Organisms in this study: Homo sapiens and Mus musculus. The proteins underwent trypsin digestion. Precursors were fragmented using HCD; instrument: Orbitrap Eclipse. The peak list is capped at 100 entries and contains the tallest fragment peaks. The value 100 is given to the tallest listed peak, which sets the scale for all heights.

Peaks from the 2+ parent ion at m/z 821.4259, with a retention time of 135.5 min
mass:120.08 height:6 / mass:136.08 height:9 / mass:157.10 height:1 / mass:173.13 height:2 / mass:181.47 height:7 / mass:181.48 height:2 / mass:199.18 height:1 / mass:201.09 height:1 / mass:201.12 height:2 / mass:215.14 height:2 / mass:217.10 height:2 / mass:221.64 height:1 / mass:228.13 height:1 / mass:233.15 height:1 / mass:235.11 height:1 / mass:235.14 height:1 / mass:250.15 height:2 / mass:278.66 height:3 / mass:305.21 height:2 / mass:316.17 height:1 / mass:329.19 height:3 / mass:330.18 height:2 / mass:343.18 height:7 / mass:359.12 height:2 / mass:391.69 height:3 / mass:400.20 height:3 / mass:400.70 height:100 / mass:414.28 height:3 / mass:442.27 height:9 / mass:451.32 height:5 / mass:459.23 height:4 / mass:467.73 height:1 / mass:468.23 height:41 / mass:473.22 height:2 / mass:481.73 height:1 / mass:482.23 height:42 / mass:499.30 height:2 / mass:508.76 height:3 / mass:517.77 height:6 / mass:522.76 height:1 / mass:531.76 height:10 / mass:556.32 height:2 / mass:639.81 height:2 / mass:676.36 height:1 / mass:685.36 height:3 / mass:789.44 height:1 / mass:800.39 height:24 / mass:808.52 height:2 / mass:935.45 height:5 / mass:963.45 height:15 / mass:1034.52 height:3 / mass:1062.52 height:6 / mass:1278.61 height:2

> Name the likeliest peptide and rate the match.
[TMTpro]-HGGEDYVFSLLT, probability 99%

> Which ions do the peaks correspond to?
m/z 120.08: Imm-F
m/z 136.08: Imm-Y
m/z 215.14: y2-H2O
m/z 233.15: y2
m/z 305.21: cleaved tag
m/z 359.12: internal GGED
m/z 414.28: a1
m/z 442.27: b1
m/z 473.22: b6-H2O 2+
m/z 482.23: b6 2+
m/z 499.30: b2
m/z 522.76: b7-H2O 2+
m/z 531.76: b7 2+
m/z 556.32: b3
m/z 639.81: b9-H2O 2+
m/z 685.36: b4
m/z 800.39: b5
m/z 935.45: a6
m/z 963.45: b6
m/z 1034.52: a7
m/z 1062.52: b7
m/z 1278.61: b9-H2O